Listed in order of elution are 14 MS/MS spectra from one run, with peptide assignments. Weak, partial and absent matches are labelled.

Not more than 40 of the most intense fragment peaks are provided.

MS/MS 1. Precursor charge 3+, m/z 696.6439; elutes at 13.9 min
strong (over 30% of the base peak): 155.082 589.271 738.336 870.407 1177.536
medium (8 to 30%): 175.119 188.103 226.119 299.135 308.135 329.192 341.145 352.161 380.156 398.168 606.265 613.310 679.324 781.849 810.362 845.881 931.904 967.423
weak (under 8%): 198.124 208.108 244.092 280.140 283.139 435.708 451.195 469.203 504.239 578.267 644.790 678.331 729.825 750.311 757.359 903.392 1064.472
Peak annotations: 870.407 (y9), 155.082 (b2), 738.336 (y15(2+)), 1177.536 (y12), 589.271 (y12(2+)), 226.119 (b3), 299.135 (int. P[+15.9949]GQ), 810.362 (y17(2+)), 613.310 (y6), 845.881 (y18(2+)), 341.145 (int. PAGD), 931.904 (y20(2+)), 398.168 (b5), 606.265 (int. P[+15.9949]GQP[+15.9949]GH), 308.135 (int. P[+15.9949]GH), 380.156 (b5-H2O), 329.192 (y3), 175.119 (y1), 781.849 (y16(2+)), 967.423 (y21(2+)), 757.359 (y8), 283.139 (b4), 903.392 (y19(2+)), 435.708 (y9(2+)), 198.124 (a3), 469.203 (b6), 504.239 (y10(2+)), 644.790 (y13-NH3(2+)), 208.108 (b3-H2O), 451.195 (b6-H2O), 244.092 (int. AGD), 729.825 (y15-NH3(2+))
Interpretation: GPAGDAGSP[+15.9949]GQP[+15.9949]GHP[+15.9949]GSP[+15.9949]GNPGR (prob. 65%); else another sequence or form (prob. 35%)

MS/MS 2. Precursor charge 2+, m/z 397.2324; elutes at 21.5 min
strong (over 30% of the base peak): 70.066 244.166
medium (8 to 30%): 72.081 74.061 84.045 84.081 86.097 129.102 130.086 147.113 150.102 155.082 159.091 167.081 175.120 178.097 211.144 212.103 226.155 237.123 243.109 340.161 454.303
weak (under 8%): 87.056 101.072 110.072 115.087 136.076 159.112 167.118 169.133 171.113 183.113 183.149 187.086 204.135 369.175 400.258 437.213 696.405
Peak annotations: 70.066 (Imm-P), 244.166 (y2), 86.097 (Imm-L/I), 147.113 (y1), 129.102 (y1-H2O), 340.161 (b3), 84.081 (Imm-K-NH3), 212.103 (b2), 130.086 (y1-NH3), 211.144 (int. PL), 243.109 (int. NQ), 226.155 (y2-H2O), 84.045 (Imm-Q-NH3), 454.303 (y4), 696.405 (y6), 183.149 (int. PL-CO), 101.072 (Imm-Q), 87.056 (Imm-N), 437.213 (b4)
Interpretation: PNQPLPK (prob. 99%)
Theoretical neutral mass: 792.4494 Da
Residues whose order the peaks leave open: none

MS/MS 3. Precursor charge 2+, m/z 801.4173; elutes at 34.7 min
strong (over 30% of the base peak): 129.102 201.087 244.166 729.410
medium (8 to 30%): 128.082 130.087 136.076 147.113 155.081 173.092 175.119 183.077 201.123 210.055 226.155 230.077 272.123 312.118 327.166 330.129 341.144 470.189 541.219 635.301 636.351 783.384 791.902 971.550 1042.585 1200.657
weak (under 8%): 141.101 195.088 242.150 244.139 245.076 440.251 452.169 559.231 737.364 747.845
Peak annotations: 244.166 (y2), 129.102 (y1-H2O), 201.087 (b2), 729.410 (y7), 147.113 (y1), 183.077 (b2-H2O), 312.118 (b3-H2O), 330.129 (b3), 1200.657 (y12), 226.155 (y2-H2O), 1042.585 (y10), 173.092 (a2), 201.123 (int. SL), 130.087 (y1-NH3), 971.550 (y9), 791.902 (precursor-H2O(2+)), 272.123 (int. AEA), 636.351 (y13(2+)), 470.189 (b5-H2O), 541.219 (b6-H2O), 559.231 (b6)
Interpretation: EAEASAANKPTSSLPK isolated at M+1 (prob. 99%)
Theoretical neutral mass: 1599.8104 Da
Residues whose order the peaks leave open: E1-A2, S5-A6, N8-K9, P10-L14

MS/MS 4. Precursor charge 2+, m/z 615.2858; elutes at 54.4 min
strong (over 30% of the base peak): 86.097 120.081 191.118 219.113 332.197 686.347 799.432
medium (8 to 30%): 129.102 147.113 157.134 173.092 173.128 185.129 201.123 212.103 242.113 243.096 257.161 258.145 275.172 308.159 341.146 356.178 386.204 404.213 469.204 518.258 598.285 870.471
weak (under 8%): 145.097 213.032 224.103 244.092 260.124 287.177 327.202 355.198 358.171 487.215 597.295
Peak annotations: 120.081 (Imm-F), 219.113 (b2), 191.118 (a2), 86.097 (Imm-L/I), 332.197 (b3), 157.134 (int. AI-CO), 275.172 (y2), 185.129 (int. AI), 258.145 (y2-NH3), 129.102 (y1-H2O), 147.113 (y1), 257.161 (y2-H2O)
Interpretation: FAIAMC[+57.0215]C[+57.0215]VQK isolated at M+2 (prob. 35%); else another sequence or form (prob. 65%)

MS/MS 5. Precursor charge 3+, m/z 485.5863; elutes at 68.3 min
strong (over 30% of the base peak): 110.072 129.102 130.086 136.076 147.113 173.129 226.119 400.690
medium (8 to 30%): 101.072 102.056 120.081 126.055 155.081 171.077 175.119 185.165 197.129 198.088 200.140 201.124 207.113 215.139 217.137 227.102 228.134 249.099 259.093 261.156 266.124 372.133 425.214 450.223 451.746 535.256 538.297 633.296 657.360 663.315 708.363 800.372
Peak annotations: 129.102 (y1-H2O), 110.072 (Imm-H), 147.113 (y1), 130.086 (y1-NH3), 400.690 (y6(2+)), 800.372 (y6), 425.214 (b4-H2O), 101.072 (a1), 538.297 (b5-H2O), 450.223 (y7(2+)), 535.256 (y4), 451.746 (b8-H2O(2+)), 198.088 (b2-H2O), 663.315 (y5)
Interpretation: QSLNIVHQC[+57.0215]LN[+0.9840]K (prob. 75%); else QSLNIVHQ[+0.9840]C[+57.0215]LNK (prob. 10%); else another sequence or form (prob. 15%)
These differ only in where the modification sits.

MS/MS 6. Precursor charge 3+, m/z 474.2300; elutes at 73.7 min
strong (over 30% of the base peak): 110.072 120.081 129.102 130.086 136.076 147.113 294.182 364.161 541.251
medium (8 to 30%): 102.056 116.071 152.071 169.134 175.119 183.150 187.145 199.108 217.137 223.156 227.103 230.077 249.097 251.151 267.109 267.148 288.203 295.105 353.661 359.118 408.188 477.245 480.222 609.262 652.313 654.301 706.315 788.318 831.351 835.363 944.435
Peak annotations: no assignments
Interpretation: none found

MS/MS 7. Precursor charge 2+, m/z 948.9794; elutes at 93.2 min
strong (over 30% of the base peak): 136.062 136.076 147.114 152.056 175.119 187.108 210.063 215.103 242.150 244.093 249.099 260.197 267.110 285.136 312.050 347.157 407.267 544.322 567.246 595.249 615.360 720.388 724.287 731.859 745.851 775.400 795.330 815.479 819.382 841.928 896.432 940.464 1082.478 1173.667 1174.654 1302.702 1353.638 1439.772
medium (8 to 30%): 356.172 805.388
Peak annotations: 745.851 (b13(2+)), 407.267 (y3), 720.388 (y12(2+)), 724.287 (b6), 819.382 (b14(2+)), 215.103 (b2), 544.322 (y4), 147.114 (y1), 187.108 (a2), 595.249 (b5), 1302.702 (y11), 1353.638 (b12), 1173.667 (y10), 940.464 (precursor-NH3(2+)), 260.197 (y2), 615.360 (y5), 795.330 (b7), 285.136 (int. HF), 1439.772 (y12), 815.479 (y7), 244.093 (int. DQ), 841.928 (y14(2+)), 1082.478 (b9), 267.110 (int. HE), 249.099 (int. HE-H2O), 356.172 (int. AHF)
Interpretation: DVDQHEATK[+58.0055]SIAHFLK (prob. 75%); else another sequence or form (prob. 25%)

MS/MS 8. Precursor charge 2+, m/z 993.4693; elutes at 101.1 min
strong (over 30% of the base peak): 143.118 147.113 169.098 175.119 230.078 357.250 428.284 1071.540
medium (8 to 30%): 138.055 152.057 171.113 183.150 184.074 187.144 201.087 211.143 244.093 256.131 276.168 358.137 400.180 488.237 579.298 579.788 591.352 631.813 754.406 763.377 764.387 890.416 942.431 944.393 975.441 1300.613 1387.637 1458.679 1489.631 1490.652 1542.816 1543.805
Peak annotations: 357.250 (y3), 428.284 (y4), 143.118 (a2), 1071.540 (y9), 147.113 (y1), 169.098 (int. AP), 1458.679 (y13), 183.150 (int. PI-CO), 591.352 (y5), 171.113 (b2), 1300.613 (y11), 754.406 (y6), 1387.637 (y12), 211.143 (int. PI), 244.093 (int. DQ), 400.180 (b4)
Interpretation: GINDQASNN[+0.9840]GPYYYAPIK (prob. 95%)
Theoretical neutral mass: 1984.9167 Da
Residues whose order the peaks leave open: G1-I2, N3-D4, N8-N9, G10-Y12, P16-I17

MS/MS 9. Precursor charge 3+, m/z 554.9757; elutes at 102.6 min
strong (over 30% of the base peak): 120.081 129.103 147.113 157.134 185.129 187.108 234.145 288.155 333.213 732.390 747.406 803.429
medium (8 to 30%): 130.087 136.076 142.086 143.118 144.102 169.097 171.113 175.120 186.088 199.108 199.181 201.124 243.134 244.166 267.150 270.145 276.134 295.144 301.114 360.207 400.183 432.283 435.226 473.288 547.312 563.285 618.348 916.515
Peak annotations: 187.108 (int. VS), 157.134 (a2), 234.145 (y2), 120.081 (Imm-F), 147.113 (y1), 129.103 (y1-H2O), 185.129 (b2), 732.390 (y7), 333.213 (y3), 288.155 (int. TK[+58.0055]), 803.429 (y8), 747.406 (b6), 186.088 (int. AN), 400.183 (int. NADV), 618.348 (y6), 130.087 (y1-NH3), 432.283 (y4), 301.114 (int. NAD), 547.312 (y5), 276.134 (int. FQ), 916.515 (y9), 270.145 (int. TK[+58.0055]-H2O), 435.226 (int. TK[+58.0055]F), 169.097 (int. VS-H2O), 563.285 (int. TK[+58.0055]FQ)
Interpretation: LATK[+58.0055]FQLANADVVSK (prob. 70%); else another sequence or form (prob. 30%)

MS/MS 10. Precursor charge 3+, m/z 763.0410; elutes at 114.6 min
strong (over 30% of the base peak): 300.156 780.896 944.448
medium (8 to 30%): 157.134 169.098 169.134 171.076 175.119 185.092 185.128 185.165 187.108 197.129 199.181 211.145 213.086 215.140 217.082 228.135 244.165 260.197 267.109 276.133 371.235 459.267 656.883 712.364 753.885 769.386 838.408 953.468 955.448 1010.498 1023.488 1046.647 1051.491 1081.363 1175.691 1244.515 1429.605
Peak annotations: 944.448 (y17(2+)), 300.156 (b3), 780.896 (y14(2+)), 838.408 (y15(2+)), 175.119 (y1), 459.267 (y4), 185.128 (b2), 1051.491 (y19(2+)), 953.468 (y9-NH3), 169.134 (int. VP-CO), 197.129 (int. VP), 157.134 (a2), 185.092 (int. PD-CO), 228.135 (int. IN), 211.145 (int. PL), 213.086 (int. PD)
Interpretation: LADVPDDGETFREGPLDINGR isolated at M+1 (prob. 90%)
Theoretical neutral mass: 2285.0924 Da
Residues whose order the peaks leave open: L1-A2, P5-D6, G8-D17, I18-G20

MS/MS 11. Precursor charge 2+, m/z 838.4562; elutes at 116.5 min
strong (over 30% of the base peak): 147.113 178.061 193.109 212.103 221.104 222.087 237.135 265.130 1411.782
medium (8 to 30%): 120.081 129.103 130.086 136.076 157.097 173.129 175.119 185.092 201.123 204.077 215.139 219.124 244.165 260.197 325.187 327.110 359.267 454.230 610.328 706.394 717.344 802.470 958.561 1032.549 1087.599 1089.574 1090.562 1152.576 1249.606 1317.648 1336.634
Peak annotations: 265.130 (b2), 1411.782 (y13), 237.135 (a2), 147.113 (y1), 260.197 (y2), 129.103 (y1-H2O), 958.561 (y9), 1087.599 (y10), 325.187 (int. PNI), 130.086 (y1-NH3), 802.470 (y7), 454.230 (int. PNIE), 706.394 (y13(2+)), 359.267 (y3), 1317.648 (b12)
Interpretation: [+26.0157]-THPNIEGVSNLEVIK (prob. 70%); else another sequence or form (prob. 30%)

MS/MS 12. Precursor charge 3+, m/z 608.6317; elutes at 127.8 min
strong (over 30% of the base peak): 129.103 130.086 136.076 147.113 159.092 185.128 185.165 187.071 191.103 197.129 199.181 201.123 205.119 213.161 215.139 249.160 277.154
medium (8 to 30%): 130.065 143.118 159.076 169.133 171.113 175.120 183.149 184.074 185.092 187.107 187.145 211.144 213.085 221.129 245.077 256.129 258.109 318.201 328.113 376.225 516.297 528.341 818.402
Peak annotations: 136.076 (Imm-Y), 277.154 (b2), 249.160 (a2), 191.103 (y2), 376.225 (b3), 818.402 (b7), 258.109 (int. DAA)
Interpretation: LYVADQQLVDAADETTA isolated at M+1 (prob. 65%); else another sequence or form (prob. 35%)

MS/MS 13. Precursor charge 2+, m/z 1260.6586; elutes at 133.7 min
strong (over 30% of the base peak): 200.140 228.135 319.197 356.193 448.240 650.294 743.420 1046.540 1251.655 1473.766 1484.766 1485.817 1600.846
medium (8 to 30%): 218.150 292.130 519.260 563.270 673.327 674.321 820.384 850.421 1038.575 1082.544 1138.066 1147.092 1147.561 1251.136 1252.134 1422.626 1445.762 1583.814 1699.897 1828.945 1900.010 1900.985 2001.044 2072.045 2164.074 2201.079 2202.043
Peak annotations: 1485.817 (y14), 200.140 (a2), 356.193 (b3), 1046.540 (y10), 1473.766 (b13), 1600.846 (y15), 1251.655 (precursor-NH3(2+)), 228.135 (b2), 319.197 (y3), 650.294 (y6), 448.240 (y4), 743.420 (y14(2+)), 218.150 (y2), 519.260 (b4), 850.421 (y8), 2001.044 (y19), 2072.045 (b19), 1699.897 (y16), 563.270 (y5), 1900.010 (y18), 2164.074 (y20), 1251.136 (precursor-H2O(2+)), 292.130 (int. QY), 673.327 (b6-H2O), 1138.066 (y21-NH3(2+)), 1082.544 (y20(2+)), 1828.945 (y17), 820.384 (b7), 1583.814 (y15-NH3), 674.321 (b6-NH3), 2201.079 (b20)
Interpretation: NIQYTAEVN[+0.9840]GRLIPVSISDETAK isolated at M+1 (prob. 90%)
Theoretical neutral mass: 2518.2915 Da
Residues whose order the peaks leave open: N1-I2, G10-I13, P14-V15, S16-I17, A22-K23

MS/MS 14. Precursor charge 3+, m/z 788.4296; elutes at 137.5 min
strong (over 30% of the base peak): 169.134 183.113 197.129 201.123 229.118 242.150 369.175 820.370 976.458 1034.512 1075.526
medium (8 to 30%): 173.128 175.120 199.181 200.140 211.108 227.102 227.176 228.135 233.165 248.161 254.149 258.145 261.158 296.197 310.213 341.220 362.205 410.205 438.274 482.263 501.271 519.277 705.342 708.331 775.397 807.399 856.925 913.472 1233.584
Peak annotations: 197.129 (b2), 169.134 (a2), 1034.512 (y9), 807.399 (y16(2+)), 296.197 (b3), 362.205 (y3), 228.135 (int. VGA), 310.213 (int. PVL), 438.274 (int. PVLQ), 913.472 (y18(2+)), 248.161 (y2), 856.925 (y17(2+)), 341.220 (int. VLQ)
Interpretation: VPVLQLVGAGSAHVEDTVEVNTK isolated at M+1 (prob. 90%)
Theoretical neutral mass: 2361.2540 Da
Residues whose order the peaks leave open: V1-P2, L4-Q5, G8-V14, E15-V20, T22-K23

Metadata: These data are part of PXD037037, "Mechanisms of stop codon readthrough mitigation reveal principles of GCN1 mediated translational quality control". Species in the dataset: Caenorhabditis elegans and Homo sapiens. Peptides were produced with trypsin as the protease. Instrument: Q Exactive HF, HCD.